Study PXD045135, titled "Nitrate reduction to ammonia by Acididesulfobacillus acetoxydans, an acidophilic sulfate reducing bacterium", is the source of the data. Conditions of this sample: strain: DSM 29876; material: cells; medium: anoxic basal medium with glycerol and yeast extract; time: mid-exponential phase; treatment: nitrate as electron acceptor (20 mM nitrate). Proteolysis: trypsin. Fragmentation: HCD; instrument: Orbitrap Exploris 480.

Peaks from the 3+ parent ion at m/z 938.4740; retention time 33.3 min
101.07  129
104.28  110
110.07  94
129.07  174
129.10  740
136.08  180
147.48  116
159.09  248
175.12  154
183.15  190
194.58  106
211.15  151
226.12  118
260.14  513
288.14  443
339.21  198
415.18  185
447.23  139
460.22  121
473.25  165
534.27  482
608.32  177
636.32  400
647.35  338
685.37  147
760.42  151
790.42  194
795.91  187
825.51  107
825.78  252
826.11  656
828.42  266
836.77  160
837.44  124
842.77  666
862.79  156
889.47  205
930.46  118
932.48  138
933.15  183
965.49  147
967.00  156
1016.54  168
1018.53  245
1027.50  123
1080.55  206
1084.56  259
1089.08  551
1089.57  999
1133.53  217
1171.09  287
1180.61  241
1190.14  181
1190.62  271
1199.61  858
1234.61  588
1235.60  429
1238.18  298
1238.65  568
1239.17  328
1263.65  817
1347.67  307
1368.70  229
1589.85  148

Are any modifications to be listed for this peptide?
Yes. Modification entry: deamidation on N11.

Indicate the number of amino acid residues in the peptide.
24 amino acid residues.

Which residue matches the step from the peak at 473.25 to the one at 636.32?
Peak-to-peak difference 163.07; matches tyrosine (Y), residue mass 163.06.

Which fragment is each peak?
175.12 is y1 +R; 447.23 is y4 +GSQ; 534.27 is y5 +S; 647.35 is y6 +I; 760.42 is y7 +L; 889.47 is y8 +E; 1018.53 is y9 +E; 1133.53 is y10 +D; 1234.61 is y11 +T; 1347.67 is y12 +L; 795.91 is y14^2+ +N(deam)K; 1089.57 is y19^2+; 1171.09 is y20^2+ +Y; 1199.61 is y21^2+ +G; 1263.65 is y22^2+ +K; 288.14 is b2 +TW; 473.25 is b4 +KG; 636.32 is b5 +Y; 790.42 is b13^2+; 1027.50 is b17^2+; 1080.55 is y19-H2O^2+; 1190.62 is y21-H2O^2+; 260.14 is a2; 608.32 is a5; 932.48 is prec-H2O^3+; 101.07 is imm(Q); 136.08 is imm(Y); 159.09 is imm(W)

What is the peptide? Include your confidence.
TWKGYPFETIN(deam)KLTDEELISGSQR, probability 95%

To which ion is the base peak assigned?
The ion y19^2+ gives the peak at m/z 1089.57; it corresponds to the last 19 residues (PFETINKLTDEELISGSQR), charge 2+.

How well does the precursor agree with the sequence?
The calculated m/z comes out at 938.4713, for an error of +2.9 ppm.

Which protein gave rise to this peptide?
Winged helix-turn-helix DNA-binding domain protein (DEACI_0401, A0A8S0W1V4), residues 31 to 54.